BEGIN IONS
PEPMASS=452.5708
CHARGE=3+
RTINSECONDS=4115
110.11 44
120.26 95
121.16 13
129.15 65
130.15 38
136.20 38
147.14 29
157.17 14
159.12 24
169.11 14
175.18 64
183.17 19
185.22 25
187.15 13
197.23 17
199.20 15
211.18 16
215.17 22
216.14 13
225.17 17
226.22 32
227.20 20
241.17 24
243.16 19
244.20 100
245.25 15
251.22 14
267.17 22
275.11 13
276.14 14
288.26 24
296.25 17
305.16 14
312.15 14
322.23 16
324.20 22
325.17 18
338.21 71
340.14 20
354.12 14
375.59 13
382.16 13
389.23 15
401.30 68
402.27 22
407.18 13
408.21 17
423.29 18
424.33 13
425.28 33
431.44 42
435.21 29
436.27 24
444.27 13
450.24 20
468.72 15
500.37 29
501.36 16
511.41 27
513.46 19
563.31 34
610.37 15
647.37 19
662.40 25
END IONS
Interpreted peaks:
* 175.18 = y1
* 288.26 = y2
* 401.30 = y3
* 500.37 = y4
* 129.15 = b2
* 157.17 = y1-H2O
* 312.15 = b4-H2O
* 120.26 = imm. F
* 136.20 = imm. Y
* 402.27 = y3 iso1
Hits:
1. GASNTYDFVIIR	99%
Calculated mass: 1354.6881 Da
Share of listed intensity explained: 26%
Observed mass: 1354.691 Da

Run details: The sample originates from Salmonella phage SPN3US. Conditions of this sample: material: cells; medium: M9CA medium with glucose. Digested with trypsin. The spectra were recorded on Orbitrap Fusion Lumos. Fragment tolerance: 0.5 m/z.